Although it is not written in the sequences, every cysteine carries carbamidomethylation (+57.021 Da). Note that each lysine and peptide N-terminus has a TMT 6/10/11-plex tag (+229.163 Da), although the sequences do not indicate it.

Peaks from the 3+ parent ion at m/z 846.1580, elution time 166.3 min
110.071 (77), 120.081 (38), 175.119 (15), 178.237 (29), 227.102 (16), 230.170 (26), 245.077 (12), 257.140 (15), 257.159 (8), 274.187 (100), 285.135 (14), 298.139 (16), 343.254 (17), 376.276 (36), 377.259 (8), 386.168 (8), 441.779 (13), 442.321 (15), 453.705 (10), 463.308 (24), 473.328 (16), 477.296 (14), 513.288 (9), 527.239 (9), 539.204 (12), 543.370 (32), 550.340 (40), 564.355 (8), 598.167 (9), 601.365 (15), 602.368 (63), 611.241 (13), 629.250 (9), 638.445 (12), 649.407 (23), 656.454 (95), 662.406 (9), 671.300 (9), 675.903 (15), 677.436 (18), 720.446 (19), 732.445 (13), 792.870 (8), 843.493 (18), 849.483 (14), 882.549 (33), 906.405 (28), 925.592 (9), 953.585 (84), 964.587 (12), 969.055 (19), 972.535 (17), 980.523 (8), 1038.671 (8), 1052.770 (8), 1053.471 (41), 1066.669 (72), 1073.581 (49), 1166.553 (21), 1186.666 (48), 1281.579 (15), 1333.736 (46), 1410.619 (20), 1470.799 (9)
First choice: LVTLPEAIHFLTEIEVLDVR
How sure: near certain
Chemical formula: C115[13C]4H195N26[15N]O33
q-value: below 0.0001
Protein: FLII actin remodeling protein (FLII, A0ABI8AFV7)
Location: 328-347
Order not fixed by the main ion series: P5-E6, I14-E15, V16-D18
Peak identities: immonium H at 110.071 | immonium F at 120.081 | y1 at 175.119 | PE internal at 227.102 | intact tag at 230.170 | HF-CO internal at 257.140 | y2-NH3 at 257.159 | y2 at 274.187 | HF internal at 285.135 | PEA internal at 298.139 | b1 at 343.254 | b2 at 442.321 | b3 at 543.370 | y5 at 601.365 | b9^2+ at 602.368 | b4-H2O at 638.445 | b4 at 656.454 | b10^2+ at 675.903 | b11^2+ at 732.445 | y7 at 843.493 | b6 at 882.549 | a7 at 925.592 | b7 at 953.585 | y8 at 972.535 | a8 at 1038.671 | b8 at 1066.669 | y9 at 1073.581 | y10 at 1186.666 | y11 at 1333.736 | y12 at 1470.799

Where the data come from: The sample material stems from Felis catus. The sample: material: kidney medulla. Digest: trypsin. The mass spectrometer was Orbitrap Fusion Lumos.